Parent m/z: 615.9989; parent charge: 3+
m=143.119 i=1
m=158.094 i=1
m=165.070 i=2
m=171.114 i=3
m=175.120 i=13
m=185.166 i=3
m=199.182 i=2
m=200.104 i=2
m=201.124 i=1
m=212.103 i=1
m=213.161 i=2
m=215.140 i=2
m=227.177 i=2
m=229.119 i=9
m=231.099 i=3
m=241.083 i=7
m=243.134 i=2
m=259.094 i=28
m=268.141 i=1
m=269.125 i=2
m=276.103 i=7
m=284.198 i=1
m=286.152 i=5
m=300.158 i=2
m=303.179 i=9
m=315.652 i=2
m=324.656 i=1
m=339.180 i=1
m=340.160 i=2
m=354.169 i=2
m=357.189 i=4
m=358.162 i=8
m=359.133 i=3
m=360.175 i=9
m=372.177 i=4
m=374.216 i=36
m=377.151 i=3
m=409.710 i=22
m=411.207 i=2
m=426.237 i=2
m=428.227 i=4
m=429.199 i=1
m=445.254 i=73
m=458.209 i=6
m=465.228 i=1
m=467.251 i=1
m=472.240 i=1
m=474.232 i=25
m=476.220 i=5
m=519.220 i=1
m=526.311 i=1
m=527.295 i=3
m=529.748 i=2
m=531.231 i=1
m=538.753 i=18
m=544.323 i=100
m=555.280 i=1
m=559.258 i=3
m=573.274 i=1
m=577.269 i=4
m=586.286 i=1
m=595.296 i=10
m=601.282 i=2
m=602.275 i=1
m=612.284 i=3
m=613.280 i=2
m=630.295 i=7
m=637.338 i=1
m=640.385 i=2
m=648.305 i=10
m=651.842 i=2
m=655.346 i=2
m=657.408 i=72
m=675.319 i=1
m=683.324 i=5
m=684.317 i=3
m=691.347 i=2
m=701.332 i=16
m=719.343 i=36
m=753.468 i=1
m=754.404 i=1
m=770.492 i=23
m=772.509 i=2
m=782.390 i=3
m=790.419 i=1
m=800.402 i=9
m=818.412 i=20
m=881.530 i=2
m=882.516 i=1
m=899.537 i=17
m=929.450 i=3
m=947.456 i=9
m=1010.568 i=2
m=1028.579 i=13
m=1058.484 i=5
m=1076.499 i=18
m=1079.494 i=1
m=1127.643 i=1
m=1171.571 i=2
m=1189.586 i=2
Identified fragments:
* 175.120 = y1
* 303.179 = y2
* 374.216 = y3
* 445.254 = y4
* 544.323 = y5
* 657.408 = y6
* 770.492 = y7
* 899.537 = y8
* 1028.579 = y9
* 1127.643 = y10
* 276.103 = b2
* 377.151 = b3
* 476.220 = b4
* 577.269 = b5
* 648.305 = b6
* 719.343 = b7
* 818.412 = b8
* 947.456 = b9
* 1076.499 = b10
* 1189.586 = b11
* 158.094 = y1-17
* 286.152 = y2-17
* 357.189 = y3-17
* 428.227 = y4-17
* 527.295 = y5-17
* 640.385 = y6-17
* 753.468 = y7-17
* 881.530 = y8-18
* 882.516 = y8-17
* 1010.568 = y9-18
* 212.103 = b2-64
* 458.209 = b4-18
* 559.258 = b5-18
* 630.295 = b6-18
* 655.346 = b7-64
* 701.332 = b7-18
* 800.402 = b8-18
* 929.450 = b9-18
* 1058.484 = b10-18
* 1171.571 = b11-18
* 691.347 = a7
* 790.419 = a8
* 143.119 = int. AV-28
* 171.114 = int. AV
* 185.166 = int. LV-28
* 199.182 = int. LL-28
* 200.104 = int. AQ
* 201.124 = int. TV
* 213.161 = int. LV
* 215.140 = int. EL-28
* 227.177 = int. LL
* 229.119 = int. VE
* 231.099 = int. EE-28
* 241.083 = int. EE-18
* 243.134 = int. EL
* 259.094 = int. EE
* 284.198 = int. LVA
* 300.158 = int. AVE
* 354.169 = int. EEL-18
* 358.162 = int. VEE
* 372.177 = int. EEL
* 429.199 = int. AVEE
Assignment: M[Oxidation]QTVTAAVEELLVAAQR
Conf.: 99%
Modified residues: oxidation on M1
Chemical formula: C78H136N22O27S
Explained intensity: 82%
Bonds covered: 15 of 16
Species: Homo sapiens

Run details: The biological source of the sample is Homo sapiens. Enzyme used for proteolysis: trypsin. The experiment used HCD for fragmentation.